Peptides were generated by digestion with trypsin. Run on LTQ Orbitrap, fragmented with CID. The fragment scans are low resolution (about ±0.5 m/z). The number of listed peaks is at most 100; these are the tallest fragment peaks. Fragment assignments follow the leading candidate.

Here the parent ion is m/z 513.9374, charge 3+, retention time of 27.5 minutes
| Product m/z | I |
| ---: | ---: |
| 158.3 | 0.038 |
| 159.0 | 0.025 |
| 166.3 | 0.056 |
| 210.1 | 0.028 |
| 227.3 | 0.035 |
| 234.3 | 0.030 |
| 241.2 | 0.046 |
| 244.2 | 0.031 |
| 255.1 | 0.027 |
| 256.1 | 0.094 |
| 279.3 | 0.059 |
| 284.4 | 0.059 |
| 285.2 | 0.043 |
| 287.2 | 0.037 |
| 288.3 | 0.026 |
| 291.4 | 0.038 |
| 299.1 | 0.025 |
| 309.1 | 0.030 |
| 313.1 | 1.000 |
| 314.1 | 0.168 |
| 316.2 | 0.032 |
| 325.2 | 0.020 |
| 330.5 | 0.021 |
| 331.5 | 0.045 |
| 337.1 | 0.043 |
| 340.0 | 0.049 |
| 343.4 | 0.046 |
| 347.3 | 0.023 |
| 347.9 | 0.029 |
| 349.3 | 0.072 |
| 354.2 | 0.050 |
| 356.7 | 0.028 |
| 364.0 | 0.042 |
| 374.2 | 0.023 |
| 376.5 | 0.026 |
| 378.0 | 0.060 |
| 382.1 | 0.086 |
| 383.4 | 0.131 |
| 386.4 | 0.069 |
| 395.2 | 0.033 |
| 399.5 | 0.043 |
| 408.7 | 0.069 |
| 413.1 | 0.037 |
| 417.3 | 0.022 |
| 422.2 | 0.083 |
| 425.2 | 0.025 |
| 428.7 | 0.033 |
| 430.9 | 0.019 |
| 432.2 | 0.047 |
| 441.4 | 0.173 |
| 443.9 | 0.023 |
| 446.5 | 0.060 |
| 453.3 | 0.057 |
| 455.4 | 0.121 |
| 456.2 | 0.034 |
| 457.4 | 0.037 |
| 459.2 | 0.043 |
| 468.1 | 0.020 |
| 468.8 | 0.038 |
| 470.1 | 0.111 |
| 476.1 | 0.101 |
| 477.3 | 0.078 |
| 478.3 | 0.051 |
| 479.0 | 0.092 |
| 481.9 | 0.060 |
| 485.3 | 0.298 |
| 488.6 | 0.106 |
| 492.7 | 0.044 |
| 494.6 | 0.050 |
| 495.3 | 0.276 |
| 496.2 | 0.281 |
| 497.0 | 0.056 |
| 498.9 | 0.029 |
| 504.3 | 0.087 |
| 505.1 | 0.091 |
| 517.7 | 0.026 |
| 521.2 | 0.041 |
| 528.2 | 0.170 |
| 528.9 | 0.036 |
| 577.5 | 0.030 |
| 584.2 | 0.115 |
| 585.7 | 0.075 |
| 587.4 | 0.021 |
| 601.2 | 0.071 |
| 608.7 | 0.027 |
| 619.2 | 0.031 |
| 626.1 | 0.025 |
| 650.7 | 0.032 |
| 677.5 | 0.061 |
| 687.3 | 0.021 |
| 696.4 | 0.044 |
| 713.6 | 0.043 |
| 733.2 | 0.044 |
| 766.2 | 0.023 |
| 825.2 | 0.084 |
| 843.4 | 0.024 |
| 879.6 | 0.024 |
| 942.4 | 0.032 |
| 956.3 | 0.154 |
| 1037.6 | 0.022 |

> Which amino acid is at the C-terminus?
Residue: arginine (R).

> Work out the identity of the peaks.
y4 485.3
y5 +V 584.2
b3 +SVE 316.2
b4 +D 430.9
b6^2+ +HG 313.1
b8 +AF 843.4
b8^2+ 422.2
b9 +L 956.3
b10^2+ +V 528.2
b8-18 825.2
b9-18^2+ or b9-17^2+ 470.1
b9^2+ or y13-18^3+ 479.0

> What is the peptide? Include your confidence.
1. SVEDHGAFLVVNPR | 0.99

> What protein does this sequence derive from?
Cell wall hydrolase/muramidase (acm2, F9URD9), residues 331 to 344.

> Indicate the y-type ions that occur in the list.
y4 and y5.

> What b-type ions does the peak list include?
b3, b4, b6, b8, b9 and b10.

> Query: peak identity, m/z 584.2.
m/z 584.2 is y5: the last 5 residues (VVNPR), charge 1+.